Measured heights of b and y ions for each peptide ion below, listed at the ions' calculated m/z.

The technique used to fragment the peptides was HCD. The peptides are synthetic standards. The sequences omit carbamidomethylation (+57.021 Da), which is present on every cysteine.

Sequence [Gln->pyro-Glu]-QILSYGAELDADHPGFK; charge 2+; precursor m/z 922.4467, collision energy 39
147.113	80	y1
225.123	80	b2
294.181	130	y2
338.207	300	b3
351.203	170	y3
425.239	260	b4
448.255	999	y4
500.248	20	y9++
585.314	210	y5
588.303	10	b5
645.324	70	b6
700.341	50	y6
771.378	120	y7
886.405	110	y8
999.489	100	y9
1128.532	70	y10
1199.569	30	y11
1256.591	100	y12
1419.654	20	y13

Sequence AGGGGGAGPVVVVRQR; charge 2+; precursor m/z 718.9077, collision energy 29
175.119	999	y1
300.130	197	b5
303.178	345	y2
357.152	395	b6
428.189	333	b7
459.279	136	y3
476.806	542	y8++
485.210	160	b8
505.317	567	y9++
540.835	234	y10++
558.347	148	y4
569.346	284	y11++
597.857	284	y12++
626.368	160	y13++
654.878	579	y14++
657.415	247	y5
681.331	370	b10
683.389	530	y15++
756.484	222	y6
780.400	493	b11
879.468	210	b12
952.605	247	y8
978.537	197	b13
1009.627	506	y9
1134.638	271	b14
1262.696	666	b15

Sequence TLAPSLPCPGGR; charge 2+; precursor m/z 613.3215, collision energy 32
175.119	20	y1
215.139	470	b2
286.176	90	b3
322.153	100	y6++
378.695	70	y7++
386.215	80	y4
470.737	300	y9++
506.256	80	y10++
546.245	40	y5
643.298	999	y6
756.382	100	y7
843.414	190	y8
940.467	609	y9
1011.504	170	y10

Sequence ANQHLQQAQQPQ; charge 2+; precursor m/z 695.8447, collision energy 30
147.076	140	y1
244.129	999	y2
372.188	20	y3
410.707	10	b7++
446.225	20	b8++
451.205	40	b4
510.254	30	b9++
564.289	80	b5
574.284	20	b10++
692.347	80	b6
820.406	100	b7
891.443	110	b8
1019.502	130	b9
1147.560	260	b10

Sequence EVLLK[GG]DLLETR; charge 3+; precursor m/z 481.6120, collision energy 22
175.119	10	y1
229.118	170	b2
259.650	140	y4++
276.167	170	y2
316.192	50	y5++
342.202	60	b3
349.216	10	b5++
373.706	20	y6++
405.209	749	y3
455.286	20	b4
494.775	539	y7++
518.293	999	y4
551.317	430	y8++
584.335	120	b9++
607.859	699	y9++
631.377	120	y5
657.393	20	y10++
697.424	80	b5
746.404	190	y6
812.451	20	b6
925.535	30	b7
988.542	30	y7

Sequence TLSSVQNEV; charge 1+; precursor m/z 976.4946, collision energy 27
302.171	210	b3
361.172	300	y3
488.271	280	b5
489.230	999	y4
588.299	260	y5
616.330	350	b6
730.373	470	b7
859.416	779	b8

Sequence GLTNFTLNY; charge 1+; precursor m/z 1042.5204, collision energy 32
171.113	413	b2
182.081	69	y1
272.160	609	b3
296.124	666	y2
386.203	471	b4
409.208	138	y3
510.256	103	y4
533.272	999	b5
634.320	505	b6
747.404	218	b7
861.446	80	b8

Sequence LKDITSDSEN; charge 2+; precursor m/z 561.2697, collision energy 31
133.061	999	y1
242.186	130	b2
262.103	80	y2
349.135	70	y3
357.213	170	b3
387.206	20	b7++
430.722	20	b8++
464.162	40	y4
470.297	170	b4
495.243	10	b9++
551.194	80	y5
571.345	130	b5
652.242	100	y6
658.377	50	b6
773.404	140	b7
860.436	120	b8
989.479	270	b9
1008.448	30	y9

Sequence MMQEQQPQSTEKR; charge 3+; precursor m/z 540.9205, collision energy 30
152.111	10	y2++
175.119	100	y1
263.088	240	b2
303.214	190	y2
310.672	30	y5++
374.701	10	y6++
391.147	100	b3
423.227	539	y7++
432.257	40	y3
487.257	60	y8++
520.189	50	b4
533.304	100	y4
551.286	110	y9++
615.807	340	y10++
620.336	320	y5
648.248	60	b5
679.837	659	y11++
745.357	519	y12++
748.395	100	y6
776.307	60	b6
845.448	999	y7
973.506	130	y8
1101.565	70	y9
1230.607	30	y10

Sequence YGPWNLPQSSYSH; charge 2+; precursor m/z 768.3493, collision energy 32
156.077	180	y1
221.092	10	b2
243.109	130	y2
318.145	40	b3
406.172	60	y3
493.204	70	y4
504.224	30	b4
580.236	160	y5
618.267	40	b5
658.307	80	y11++
686.818	20	y12++
708.295	20	y6
731.351	70	b6
805.348	999	y7
918.432	170	y8
1032.474	170	y9
1218.554	50	y10

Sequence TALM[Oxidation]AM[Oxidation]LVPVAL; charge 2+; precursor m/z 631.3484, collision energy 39
132.102	999	y1
173.092	190	b2
203.139	829	y2
286.176	230	b3
302.207	80	y3
399.260	470	y4
433.212	330	b4
504.249	330	b5
651.284	689	b6
764.368	519	b7
863.437	160	b8